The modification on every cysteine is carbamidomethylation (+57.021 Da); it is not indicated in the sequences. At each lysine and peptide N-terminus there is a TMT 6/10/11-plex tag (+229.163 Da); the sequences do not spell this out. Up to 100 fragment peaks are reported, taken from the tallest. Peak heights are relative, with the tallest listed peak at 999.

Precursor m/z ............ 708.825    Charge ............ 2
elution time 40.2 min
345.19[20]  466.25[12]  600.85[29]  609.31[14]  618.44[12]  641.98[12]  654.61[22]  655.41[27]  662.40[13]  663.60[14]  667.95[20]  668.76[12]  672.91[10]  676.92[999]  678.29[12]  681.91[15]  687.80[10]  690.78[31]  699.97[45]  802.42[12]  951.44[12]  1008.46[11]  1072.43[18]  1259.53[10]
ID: DGLM(+15.99)CEQYR - more likely than not; DQMSMEGFSR - less likely
More than one sequence is compatible with the scan.
Observed mass: 1415.635 Da
Annotated peaks, taking the likeliest candidate:
345.19  b1
466.25  y3
662.40  b4
699.97  precursor-H2O++
951.44  b6

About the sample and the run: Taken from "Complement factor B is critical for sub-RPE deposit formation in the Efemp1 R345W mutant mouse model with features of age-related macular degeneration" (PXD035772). Source organism: Mus musculus. The enzyme used for digestion was trypsin. How were the spectra acquired? On Orbitrap Fusion Lumos, using CID. Expect fragment mass errors of up to 0.5 m/z.